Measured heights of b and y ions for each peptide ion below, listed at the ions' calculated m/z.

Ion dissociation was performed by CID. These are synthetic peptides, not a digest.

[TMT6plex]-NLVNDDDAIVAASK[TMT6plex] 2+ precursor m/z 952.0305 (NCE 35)
- mz 344.21 I 0.29 label b1
- mz 376.28 I 0.23 label y1
- mz 444.79 I 0.02 label y7²⁺
- mz 457.30 I 0.36 label b2
- mz 463.31 I 0.33 label y2
- mz 534.34 I 0.38 label y3
- mz 556.37 I 0.45 label b3
- mz 559.82 I 0.20 label y9²⁺
- mz 605.38 I 0.62 label y4
- mz 617.33 I 0.01 label y10²⁺
- mz 670.41 I 0.16 label b4
- mz 704.45 I 0.59 label y5
- mz 785.44 I 0.93 label b5
- mz 817.53 I 0.17 label y6
- mz 888.57 I 1.00 label y7
- mz 900.46 I 0.62 label b6
- mz 1003.60 I 0.60 label y8
- mz 1015.49 I 0.99 label b7
- mz 1086.53 I 0.32 label b8
- mz 1118.63 I 0.86 label y9
- mz 1199.61 I 0.52 label b9
- mz 1233.65 I 0.18 label y10
- mz 1298.68 I 0.47 label b10
- mz 1347.70 I 0.62 label y11
- mz 1369.72 I 0.26 label b11
- mz 1440.75 I 0.24 label b12
- mz 1446.76 I 0.30 label y12
- mz 1527.79 I 0.11 label b13
- mz 1559.85 I 0.17 label y13

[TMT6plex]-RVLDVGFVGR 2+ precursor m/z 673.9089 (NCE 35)
- mz 331.21 I 0.01 label y3
- mz 386.27 I 0.06 label b1
- mz 485.34 I 0.02 label b2
- mz 508.81 I 0.04 label b7²⁺
- mz 535.30 I 0.02 label y5
- mz 558.34 I 0.04 label b8²⁺
- mz 586.85 I 0.07 label b9²⁺
- mz 598.42 I 0.05 label b3
- mz 634.37 I 1.00 label y6
- mz 713.45 I 0.80 label b4
- mz 749.39 I 0.03 label y7
- mz 812.52 I 0.02 label b5
- mz 862.48 I 0.03 label y8
- mz 869.54 I 0.01 label b6
- mz 961.55 I 0.09 label y9
- mz 1016.61 I 0.03 label b7
- mz 1115.68 I 0.02 label b8
- mz 1172.70 I 0.07 label b9

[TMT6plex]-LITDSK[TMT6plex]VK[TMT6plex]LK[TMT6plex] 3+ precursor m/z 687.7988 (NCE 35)
- mz 343.25 I 0.11 label b1
- mz 376.28 I 0.26 label y1
- mz 423.81 I 0.04 label y3²⁺
- mz 456.34 I 0.09 label b2
- mz 473.35 I 0.07 label y4²⁺
- mz 489.36 I 0.09 label y2
- mz 557.39 I 0.07 label b3
- mz 558.86 I 0.06 label b6²⁺
- mz 608.39 I 0.13 label b7²⁺
- mz 651.98 I 0.11 label y5²⁺
- mz 672.41 I 0.78 label b4
- mz 695.49 I 1.00 label y6²⁺
- mz 753.01 I 0.12 label y7²⁺
- mz 759.45 I 0.03 label b5
- mz 787.02 I 0.12 label b8²⁺
- mz 803.53 I 0.32 label y8²⁺
- mz 843.56 I 0.25 label b9²⁺
- mz 846.62 I 0.09 label y3
- mz 860.07 I 0.53 label y9²⁺
- mz 945.69 I 0.09 label y4
- mz 1116.70 I 0.02 label b6
- mz 1215.77 I 0.06 label b7

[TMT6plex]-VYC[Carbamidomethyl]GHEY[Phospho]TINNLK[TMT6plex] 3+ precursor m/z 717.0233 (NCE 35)
- mz 302.21 I 0.01 label y3²⁺
- mz 329.24 I 0.10 label b1
- mz 359.23 I 0.08 label y4²⁺
- mz 376.28 I 1.00 label y1
- mz 415.77 I 0.10 label y5²⁺
- mz 423.71 I 0.26 label b5²⁺
- mz 466.29 I 0.02 label y6²⁺
- mz 488.23 I 0.62 label b6²⁺
- mz 489.36 I 0.66 label y2
- mz 492.30 I 0.07 label b2
- mz 587.81 I 0.14 label y7²⁺
- mz 603.40 I 0.64 label y3
- mz 609.75 I 0.79 label b7²⁺
- mz 652.33 I 0.46 label b3
- mz 660.27 I 0.87 label b8²⁺
- mz 709.35 I 0.42 label b4
- mz 720.86 I 0.03 label y9²⁺
- mz 749.37 I 0.07 label y10²⁺
- mz 773.83 I 0.60 label b10²⁺
- mz 829.38 I 0.10 label y11²⁺
- mz 830.53 I 0.70 label y5
- mz 846.41 I 0.45 label b5
- mz 887.40 I 0.56 label b12²⁺
- mz 910.92 I 0.09 label y12²⁺
- mz 931.58 I 0.36 label y6
- mz 975.46 I 0.12 label b6
- mz 1174.61 I 0.12 label y7
- mz 1218.49 I 0.05 label b7
- mz 1303.65 I 0.03 label y8
- mz 1432.62 I 0.02 label b9

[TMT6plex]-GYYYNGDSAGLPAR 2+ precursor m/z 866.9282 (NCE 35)
- mz 287.19 I 0.06 label b1
- mz 343.21 I 0.08 label y3
- mz 422.22 I 0.07 label y9²⁺
- mz 450.26 I 0.11 label b2
- mz 456.29 I 0.02 label y4
- mz 513.31 I 0.04 label y5
- mz 560.77 I 0.07 label y11²⁺
- mz 584.35 I 0.04 label y6
- mz 613.32 I 0.16 label b3
- mz 642.30 I 0.01 label y12²⁺
- mz 671.38 I 1.00 label y7
- mz 723.84 I 0.02 label y13²⁺
- mz 776.38 I 0.15 label b4
- mz 786.41 I 0.04 label y8
- mz 843.43 I 0.09 label y9
- mz 890.42 I 0.09 label b5
- mz 947.45 I 0.03 label b6
- mz 957.47 I 0.11 label y10
- mz 1062.47 I 0.84 label b7
- mz 1120.54 I 0.12 label y11
- mz 1149.51 I 0.03 label b8
- mz 1220.54 I 0.04 label b9
- mz 1277.56 I 0.09 label b10
- mz 1283.60 I 0.10 label y12
- mz 1390.65 I 0.18 label b11
- mz 1446.66 I 0.04 label y13
- mz 1558.74 I 0.04 label b13

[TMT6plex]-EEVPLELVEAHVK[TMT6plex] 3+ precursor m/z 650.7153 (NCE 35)
- mz 306.71 I 0.26 label y3²⁺
- mz 359.21 I 0.03 label b1
- mz 376.28 I 1.00 label y1
- mz 406.75 I 0.09 label y5²⁺
- mz 456.28 I 0.09 label y6²⁺
- mz 475.34 I 0.90 label y2
- mz 512.82 I 0.16 label y7²⁺
- mz 577.34 I 0.05 label y8²⁺
- mz 587.32 I 0.35 label b3
- mz 612.40 I 0.90 label y3
- mz 682.41 I 0.12 label y10²⁺
- mz 683.44 I 0.37 label y4
- mz 684.38 I 0.14 label b4
- mz 731.95 I 0.02 label y11²⁺
- mz 738.40 I 0.48 label b11²⁺
- mz 787.93 I 0.71 label b12²⁺
- mz 796.47 I 0.03 label y12²⁺
- mz 797.46 I 0.20 label b5
- mz 812.48 I 0.45 label y5
- mz 911.55 I 0.11 label y6
- mz 926.50 I 0.81 label b6
- mz 1024.64 I 0.03 label y7
- mz 1039.59 I 0.41 label b7
- mz 1138.66 I 0.14 label b8
- mz 1153.68 I 0.01 label y8
- mz 1267.70 I 0.20 label b9
- mz 1338.74 I 0.39 label b10

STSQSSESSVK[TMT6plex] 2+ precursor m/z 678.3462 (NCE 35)
- mz 276.12 I 0.02 label b3
- mz 376.28 I 1.00 label y1
- mz 404.18 I 0.05 label b4
- mz 433.25 I 0.04 label y6²⁺
- mz 475.34 I 0.48 label y2
- mz 491.21 I 0.11 label b5
- mz 540.79 I 0.07 label y8²⁺
- mz 562.38 I 0.31 label y3
- mz 578.24 I 0.08 label b6
- mz 584.31 I 0.35 label y9²⁺
- mz 634.83 I 0.11 label y10²⁺
- mz 649.41 I 0.64 label y4
- mz 707.28 I 0.08 label b7
- mz 778.45 I 0.26 label y5
- mz 794.32 I 0.10 label b8
- mz 865.48 I 0.30 label y6
- mz 881.35 I 0.13 label b9
- mz 952.51 I 0.34 label y7
- mz 980.42 I 0.19 label b10
- mz 1080.57 I 0.04 label y8
- mz 1167.61 I 0.02 label y9

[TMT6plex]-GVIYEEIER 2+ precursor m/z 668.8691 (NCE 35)
- mz 287.19 I 0.18 label b1
- mz 304.16 I 0.03 label y2
- mz 386.26 I 0.31 label b2
- mz 417.25 I 0.36 label y3
- mz 499.34 I 0.39 label b3
- mz 546.29 I 0.45 label y4
- mz 662.41 I 0.14 label b4
- mz 675.33 I 0.03 label y5
- mz 791.45 I 0.68 label b5
- mz 838.39 I 0.28 label y6
- mz 920.49 I 1.00 label b6
- mz 951.48 I 0.39 label y7
- mz 1033.58 I 0.41 label b7
- mz 1050.55 I 0.10 label y8
- mz 1162.62 I 0.73 label b8

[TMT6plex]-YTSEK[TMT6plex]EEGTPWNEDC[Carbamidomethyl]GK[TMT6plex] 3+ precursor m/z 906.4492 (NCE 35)
- mz 376.28 I 0.18 label y1
- mz 393.23 I 0.07 label b1
- mz 433.30 I 0.11 label y2
- mz 494.28 I 0.04 label b2
- mz 534.31 I 0.11 label b5²⁺
- mz 593.33 I 0.75 label y3
- mz 598.83 I 0.18 label b6²⁺
- mz 617.79 I 0.11 label y8²⁺
- mz 663.35 I 0.39 label b7²⁺
- mz 668.31 I 0.04 label y9²⁺
- mz 691.86 I 0.25 label b8²⁺
- mz 708.35 I 0.36 label y4
- mz 710.36 I 0.18 label b4
- mz 742.39 I 0.68 label b9²⁺
- mz 761.35 I 0.04 label y11²⁺
- mz 790.91 I 0.04 label b10²⁺
- mz 837.40 I 0.25 label y5
- mz 883.95 I 0.39 label b11²⁺
- mz 940.98 I 0.32 label b12²⁺
- mz 951.44 I 0.25 label y6
- mz 1004.50 I 0.21 label y13²⁺
- mz 1005.50 I 0.25 label b13²⁺
- mz 1063.01 I 1.00 label b14²⁺
- mz 1112.53 I 0.11 label y15²⁺
- mz 1137.52 I 0.14 label y7
- mz 1143.03 I 0.07 label b15²⁺
- mz 1163.06 I 0.21 label y16²⁺
- mz 1171.54 I 0.07 label b16²⁺
- mz 1196.66 I 0.04 label b6
- mz 1234.57 I 0.50 label y8
- mz 1325.70 I 0.11 label b7
- mz 1382.72 I 0.07 label b8
- mz 1392.64 I 0.14 label y10
- mz 1483.77 I 0.21 label b9
- mz 1521.68 I 0.07 label y11

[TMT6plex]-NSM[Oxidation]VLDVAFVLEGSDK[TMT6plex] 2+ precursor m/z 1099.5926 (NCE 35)
- mz 376.28 I 0.54 label y1
- mz 431.25 I 0.08 label b2
- mz 578.28 I 0.15 label b3
- mz 635.36 I 0.46 label y4
- mz 677.35 I 0.15 label b4
- mz 764.40 I 0.23 label y5
- mz 790.43 I 0.15 label b5
- mz 877.48 I 0.62 label y6
- mz 905.46 I 0.62 label b6
- mz 976.55 I 0.38 label y7
- mz 1004.53 I 0.31 label b7
- mz 1075.57 I 0.31 label b8
- mz 1123.62 I 0.46 label y8
- mz 1194.66 I 0.62 label y9
- mz 1222.63 I 0.23 label b9
- mz 1293.73 I 1.00 label y10
- mz 1321.70 I 0.23 label b10
- mz 1408.75 I 0.31 label y11
- mz 1434.79 I 0.08 label b11
- mz 1521.84 I 0.23 label y12
- mz 1563.83 I 0.15 label b12
- mz 1620.85 I 0.08 label b13
- mz 1822.91 I 0.23 label b15

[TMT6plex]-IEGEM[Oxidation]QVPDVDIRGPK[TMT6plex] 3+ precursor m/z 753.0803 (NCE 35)
- mz 376.28 I 0.05 label y1
- mz 400.27 I 1.00 label y5²⁺
- mz 472.30 I 0.05 label b2
- mz 507.32 I 0.37 label y7²⁺
- mz 530.35 I 0.11 label y3
- mz 613.36 I 0.16 label y9²⁺
- mz 658.36 I 0.11 label b4
- mz 893.47 I 0.05 label y14²⁺
- mz 1032.52 I 0.11 label b7
- mz 1225.71 I 0.05 label y9
- mz 1244.60 I 0.11 label b9
- mz 1458.70 I 0.11 label b11